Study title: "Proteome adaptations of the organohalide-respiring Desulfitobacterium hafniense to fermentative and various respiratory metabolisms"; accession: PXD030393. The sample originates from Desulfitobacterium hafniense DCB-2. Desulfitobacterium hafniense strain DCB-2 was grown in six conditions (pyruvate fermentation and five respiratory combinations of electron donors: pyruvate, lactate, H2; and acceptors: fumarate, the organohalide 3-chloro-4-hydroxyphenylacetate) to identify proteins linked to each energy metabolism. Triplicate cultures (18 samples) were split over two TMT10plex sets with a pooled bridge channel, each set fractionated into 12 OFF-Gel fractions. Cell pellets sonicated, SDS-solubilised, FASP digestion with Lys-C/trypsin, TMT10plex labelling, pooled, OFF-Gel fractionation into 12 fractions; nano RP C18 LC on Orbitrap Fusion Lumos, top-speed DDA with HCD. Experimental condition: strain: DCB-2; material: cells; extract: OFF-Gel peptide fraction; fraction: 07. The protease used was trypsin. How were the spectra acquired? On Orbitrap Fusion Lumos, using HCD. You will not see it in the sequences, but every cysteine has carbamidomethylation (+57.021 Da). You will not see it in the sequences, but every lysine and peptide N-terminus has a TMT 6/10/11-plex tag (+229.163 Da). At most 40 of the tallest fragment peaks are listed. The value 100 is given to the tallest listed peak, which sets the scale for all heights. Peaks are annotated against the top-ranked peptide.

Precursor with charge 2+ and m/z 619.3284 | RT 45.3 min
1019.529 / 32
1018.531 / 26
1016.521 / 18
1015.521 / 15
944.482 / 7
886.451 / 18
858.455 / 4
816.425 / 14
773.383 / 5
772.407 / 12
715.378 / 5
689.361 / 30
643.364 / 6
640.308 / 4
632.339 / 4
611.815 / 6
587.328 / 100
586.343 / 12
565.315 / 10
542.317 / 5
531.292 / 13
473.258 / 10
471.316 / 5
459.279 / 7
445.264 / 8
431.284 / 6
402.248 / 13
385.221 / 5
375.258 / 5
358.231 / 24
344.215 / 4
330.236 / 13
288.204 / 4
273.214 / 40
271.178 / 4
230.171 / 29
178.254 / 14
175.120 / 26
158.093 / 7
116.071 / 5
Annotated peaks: y1 +R = 175.120, y2 +I = 288.204, y3 +N = 402.248, y4 +E = 531.292, y5 +T = 632.339, b1 +Q = 358.231, b2 +T = 459.279, y1-NH3 = 158.093, y2-NH3 = 271.178, y3-NH3 = 385.221, y6-CH4SO = 715.378, y7-CH4SO = 816.425, b3-CH4SO = 542.317, b4-CH4SO = 643.364, b5-CH4SO = 772.407, b6-CH4SO = 886.451, a1 = 330.236, a2 = 431.284, parent-CH4SO++ = 587.328, whole tag = 230.171
Peptide call: QTM(+15.99)TENIR, probability 99%
Modified residues: oxidation on M3 | Bond coverage: 7 of 7 | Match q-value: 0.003 | Protein match: Methyl-accepting chemotaxis sensory transducer (Dhaf_3774, B8FRN0) | Organism: Desulfitobacterium hafniense | Order not shown by the fragments: none